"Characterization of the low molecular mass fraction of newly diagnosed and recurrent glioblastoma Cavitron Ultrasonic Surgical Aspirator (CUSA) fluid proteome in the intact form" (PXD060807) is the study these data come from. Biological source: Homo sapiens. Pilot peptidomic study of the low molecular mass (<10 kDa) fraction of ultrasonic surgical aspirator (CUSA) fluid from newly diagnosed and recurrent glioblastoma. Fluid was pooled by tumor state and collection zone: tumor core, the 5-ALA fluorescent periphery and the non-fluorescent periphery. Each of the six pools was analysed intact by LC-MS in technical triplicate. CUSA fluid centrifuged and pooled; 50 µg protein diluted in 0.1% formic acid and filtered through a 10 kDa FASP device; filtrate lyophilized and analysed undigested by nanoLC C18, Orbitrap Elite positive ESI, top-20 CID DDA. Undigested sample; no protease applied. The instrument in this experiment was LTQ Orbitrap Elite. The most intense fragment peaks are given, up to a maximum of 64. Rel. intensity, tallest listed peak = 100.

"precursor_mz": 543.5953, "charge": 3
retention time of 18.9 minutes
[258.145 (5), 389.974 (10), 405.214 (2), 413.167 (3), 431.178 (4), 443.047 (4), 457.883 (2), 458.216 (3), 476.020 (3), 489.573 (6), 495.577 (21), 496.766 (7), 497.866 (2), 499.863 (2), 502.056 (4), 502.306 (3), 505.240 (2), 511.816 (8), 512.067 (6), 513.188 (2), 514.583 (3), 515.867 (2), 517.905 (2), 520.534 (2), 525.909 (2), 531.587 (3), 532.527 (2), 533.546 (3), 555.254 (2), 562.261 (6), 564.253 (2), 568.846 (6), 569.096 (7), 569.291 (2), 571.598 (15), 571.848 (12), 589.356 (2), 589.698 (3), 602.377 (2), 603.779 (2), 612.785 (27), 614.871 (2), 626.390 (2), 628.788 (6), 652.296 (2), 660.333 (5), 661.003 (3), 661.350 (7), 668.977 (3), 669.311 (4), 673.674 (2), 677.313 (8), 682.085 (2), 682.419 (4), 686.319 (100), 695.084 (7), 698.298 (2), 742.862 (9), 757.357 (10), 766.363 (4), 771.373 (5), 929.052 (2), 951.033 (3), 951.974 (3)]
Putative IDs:
* SGIFTNTKESSSHHP: very strong
Modifications: none | Formula: C69H105N21O25 | Precursor error: +3.1 ppm | Share of listed intensity explained: 51% | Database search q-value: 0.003 | Protein: Fibrinogen alpha chain (FGA, P02671) | Position in protein: 551-565 | Organism: Homo sapiens | Stretches of unproven order: T7-S10, S11-H14
Peak assignments:
- y12^2, 686.319
- y11^2, 612.785
- y13^3, 495.577
- b14^2, 757.357
- y13^2, 742.862
- y12-H2O^2, 677.313
- y10^2, 562.261
- b3, 258.145
- y14^2, 771.373
- y14^3, 514.583
- y9^2, 505.240
- y5, 564.253
- b4, 405.214
- y11-H2O^2, 603.779
- y12^3, 457.883